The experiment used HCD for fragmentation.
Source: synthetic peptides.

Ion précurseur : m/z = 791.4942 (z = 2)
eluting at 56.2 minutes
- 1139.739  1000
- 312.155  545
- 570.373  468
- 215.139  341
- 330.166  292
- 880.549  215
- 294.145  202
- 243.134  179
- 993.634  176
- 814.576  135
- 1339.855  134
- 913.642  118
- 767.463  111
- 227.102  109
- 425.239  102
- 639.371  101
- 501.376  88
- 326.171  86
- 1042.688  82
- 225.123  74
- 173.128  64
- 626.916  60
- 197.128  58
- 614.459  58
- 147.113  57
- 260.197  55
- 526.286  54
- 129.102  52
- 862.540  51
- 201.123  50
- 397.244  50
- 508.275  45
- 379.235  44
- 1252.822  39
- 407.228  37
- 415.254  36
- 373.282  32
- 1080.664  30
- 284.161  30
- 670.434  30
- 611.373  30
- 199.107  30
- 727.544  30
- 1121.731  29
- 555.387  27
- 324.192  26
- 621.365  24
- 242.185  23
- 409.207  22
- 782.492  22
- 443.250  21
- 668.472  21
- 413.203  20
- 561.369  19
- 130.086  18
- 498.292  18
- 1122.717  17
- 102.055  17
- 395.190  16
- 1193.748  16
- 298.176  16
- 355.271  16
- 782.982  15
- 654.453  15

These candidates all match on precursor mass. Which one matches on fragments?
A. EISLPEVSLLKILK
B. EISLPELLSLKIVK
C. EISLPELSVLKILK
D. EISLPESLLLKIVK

A. The counts of b and y ions that match are 18 for A, 12 for B, 16 for C and 12 for D.

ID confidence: confident
Matched peaks: 102.055: a1; 129.102: y1-H2O; 130.086: y1-NH3; 147.113: y1; 173.128: internal-IS-CO; 199.107: internal-PE-CO; 201.123: internal-IS; 215.139: a2; 225.123: b2-H2O; 227.102: internal-PE; 242.185: y2-H2O; 243.134: b2; 260.197: y2; 298.176: internal-SLP; 312.155: b3-H2O; 326.171: internal-PEV; 330.166: b3; 355.271: y3-H2O; 373.282: y3; 413.203: internal-PEVS; 415.254: a4; 425.239: b4-H2O; 443.250: b4; 501.376: y4; 526.286: internal-PEVSL; 561.369: y10-H2O 2+; 570.373: y10 2+; 614.459: y5; 626.916: y11 2+; 639.371: internal-PEVSLL; 670.434: y12 2+; 727.544: y6; 782.492: parent-H2O 2+; 782.982: parent-NH3 2+; 814.576: y7; 913.642: y8; 1042.688: y9; 1121.731: y10-H2O; 1122.717: y10-NH3; 1139.739: y10; 1252.822: y11; 1339.855: y12